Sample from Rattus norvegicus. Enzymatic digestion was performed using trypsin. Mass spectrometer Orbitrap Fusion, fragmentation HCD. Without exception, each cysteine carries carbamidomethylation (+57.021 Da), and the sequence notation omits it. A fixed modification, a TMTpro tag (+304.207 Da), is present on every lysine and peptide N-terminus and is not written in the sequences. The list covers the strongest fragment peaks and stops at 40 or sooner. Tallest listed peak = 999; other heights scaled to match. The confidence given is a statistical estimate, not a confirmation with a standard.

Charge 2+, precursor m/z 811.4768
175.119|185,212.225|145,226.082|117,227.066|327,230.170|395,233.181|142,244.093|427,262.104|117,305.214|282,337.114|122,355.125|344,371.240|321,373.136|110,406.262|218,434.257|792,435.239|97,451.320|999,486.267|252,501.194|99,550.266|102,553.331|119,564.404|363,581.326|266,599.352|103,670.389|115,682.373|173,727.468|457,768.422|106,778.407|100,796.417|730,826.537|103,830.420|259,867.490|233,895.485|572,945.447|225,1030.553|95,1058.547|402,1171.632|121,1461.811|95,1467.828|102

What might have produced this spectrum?
EFTNVYIK - 99%

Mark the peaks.
whole tag (305.214), a1 (406.262), b1 (434.257), y1 (451.320), a2 (553.331), y2 (564.404), b2 (581.326), b3 (682.373), y3 (727.468), a4 (768.422), b4-H2O (778.407), b4 (796.417), y4 (826.537), a5 (867.490), b5 (895.485), a6 (1030.553), b6 (1058.547), b7 (1171.632)

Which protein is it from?
Polyadenylate-binding protein 1 (Pabpc1, Q9EPH8), residues 189 to 196 (not unique: other genes encoding it, 5).

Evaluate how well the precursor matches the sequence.
Since the calculated m/z is 811.4759, the error works out to +1.1 ppm.